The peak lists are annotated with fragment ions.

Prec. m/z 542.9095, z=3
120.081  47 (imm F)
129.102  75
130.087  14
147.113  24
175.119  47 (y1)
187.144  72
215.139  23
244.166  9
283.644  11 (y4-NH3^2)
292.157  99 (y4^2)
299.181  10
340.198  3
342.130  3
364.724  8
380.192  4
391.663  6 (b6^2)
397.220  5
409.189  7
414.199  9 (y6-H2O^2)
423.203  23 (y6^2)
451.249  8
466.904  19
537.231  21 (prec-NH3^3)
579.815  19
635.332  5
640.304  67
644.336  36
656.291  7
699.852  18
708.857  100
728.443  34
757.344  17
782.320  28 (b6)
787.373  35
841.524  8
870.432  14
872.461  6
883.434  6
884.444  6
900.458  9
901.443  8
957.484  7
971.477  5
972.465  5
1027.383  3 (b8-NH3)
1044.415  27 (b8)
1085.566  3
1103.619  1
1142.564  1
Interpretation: [Gln->pyro-Glu]-QDRFHDFDHRDR
Probability: 80%
Also possible: none found
Neutral mass: 1625.707 Da

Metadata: The biological material was derived from Mus musculus. Sample conditions: material: nuclear extract; extract: GFP-trap immunoprecipitate. Cleaved with trypsin. The instrument was Q Exactive HF-X, and the fragmentation method was HCD.